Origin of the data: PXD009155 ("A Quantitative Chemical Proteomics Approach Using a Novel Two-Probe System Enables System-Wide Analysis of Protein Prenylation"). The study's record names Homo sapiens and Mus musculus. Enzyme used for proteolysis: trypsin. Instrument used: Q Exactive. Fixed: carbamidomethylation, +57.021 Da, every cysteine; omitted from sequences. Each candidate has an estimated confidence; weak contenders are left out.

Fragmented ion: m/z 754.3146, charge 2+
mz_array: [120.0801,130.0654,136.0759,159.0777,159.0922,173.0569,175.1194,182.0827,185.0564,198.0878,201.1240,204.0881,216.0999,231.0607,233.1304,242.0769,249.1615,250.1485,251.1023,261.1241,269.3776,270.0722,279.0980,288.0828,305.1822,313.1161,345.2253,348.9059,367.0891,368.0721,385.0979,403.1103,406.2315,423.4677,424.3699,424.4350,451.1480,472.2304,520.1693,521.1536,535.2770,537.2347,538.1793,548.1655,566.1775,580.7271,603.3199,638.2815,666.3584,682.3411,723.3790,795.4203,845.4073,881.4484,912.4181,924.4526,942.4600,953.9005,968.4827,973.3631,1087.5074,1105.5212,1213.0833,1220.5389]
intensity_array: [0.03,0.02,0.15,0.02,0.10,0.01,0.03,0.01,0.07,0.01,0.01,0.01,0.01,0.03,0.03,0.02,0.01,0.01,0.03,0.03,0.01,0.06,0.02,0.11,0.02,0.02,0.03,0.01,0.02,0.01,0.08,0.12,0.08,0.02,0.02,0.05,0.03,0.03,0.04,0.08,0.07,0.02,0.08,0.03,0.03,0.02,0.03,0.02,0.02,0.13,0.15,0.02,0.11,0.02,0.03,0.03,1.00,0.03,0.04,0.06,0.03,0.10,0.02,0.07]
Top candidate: DN[Deamidated]GDYPYFETSAK
Confidence: firm
Mods: deamidation on N2
Molecular formula: C67H90N14O26
Precursor mass error: -0.3 ppm
Matched intensity: 72%
Bond coverage: 9 of 12
Measured neutral mass: 1506.615 Da
Residues the ladder does not order: D1-N2, S11-K13
Peak assignments: 120.0801 imm(F) | 136.0759 imm(Y) | 159.0777 int. SA | 173.0569 int. N[Deamidated]G | 201.1240 y2-NH3 | 231.0607 b2 | 233.1304 int. YP-CO | 251.1023 int. DY-CO | 261.1241 int. YP | 270.0722 b3-H2O | 279.0980 int. DY | 288.0828 b3 | 305.1822 y3 | 385.0979 b4-H2O | 403.1103 b4 | 406.2315 y4 | 451.1480 int. N[Deamidated]GDY | 535.2770 y5 | 537.2347 int. PYFE | 538.1793 a5 | 548.1655 b5-H2O | 566.1775 b5 | 638.2815 int. PYFET | 682.3411 y6 | 845.4073 y7 | 924.4526 y8-H2O | 942.4600 y8 | 973.3631 b8 | 1087.5074 y9-H2O | 1105.5212 y9 | 1220.5389 y10